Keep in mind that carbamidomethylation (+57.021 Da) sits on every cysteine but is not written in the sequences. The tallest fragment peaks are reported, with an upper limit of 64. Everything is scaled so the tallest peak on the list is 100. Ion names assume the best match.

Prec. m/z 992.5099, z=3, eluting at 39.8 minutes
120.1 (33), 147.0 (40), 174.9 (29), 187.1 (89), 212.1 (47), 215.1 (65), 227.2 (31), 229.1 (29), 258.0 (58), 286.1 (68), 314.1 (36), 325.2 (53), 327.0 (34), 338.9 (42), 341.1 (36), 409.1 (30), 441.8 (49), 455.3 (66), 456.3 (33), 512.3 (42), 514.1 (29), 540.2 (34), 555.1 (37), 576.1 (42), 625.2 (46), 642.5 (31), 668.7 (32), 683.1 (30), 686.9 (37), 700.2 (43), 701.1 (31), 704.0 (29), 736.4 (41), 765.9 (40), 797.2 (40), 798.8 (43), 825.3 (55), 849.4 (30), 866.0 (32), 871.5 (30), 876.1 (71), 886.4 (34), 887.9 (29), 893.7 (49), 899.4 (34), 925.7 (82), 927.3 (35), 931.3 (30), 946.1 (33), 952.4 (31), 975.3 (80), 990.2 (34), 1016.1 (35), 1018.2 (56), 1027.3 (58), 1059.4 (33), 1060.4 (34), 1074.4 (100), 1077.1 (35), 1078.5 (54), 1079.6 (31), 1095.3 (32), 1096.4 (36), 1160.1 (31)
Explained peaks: no assignments
Plausible peptides: unassigned
Measured neutral mass: 2974.508 Da

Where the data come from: Species listed for the study: Drosophila melanogaster and Homo sapiens. The study identifies INTS13 germline variants in families with an oral-facial-digital ciliopathy and tests how they affect Integrator complex assembly. These runs are affinity pull-downs from nuclear extracts of S2 cells expressing tagged wild-type INTS13, the two patient-derived INTS13 variants, or INTS15, compared with control pull-downs, to identify co-purifying Integrator subunits. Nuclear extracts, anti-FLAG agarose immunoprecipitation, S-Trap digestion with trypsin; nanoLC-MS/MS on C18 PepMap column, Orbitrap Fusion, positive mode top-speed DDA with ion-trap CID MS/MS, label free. Experimental condition: strain: S2. The digesting enzyme was trypsin. Measurements were performed with Orbitrap Fusion as the instrument. Fragment m/z values are accurate only to about 0.5.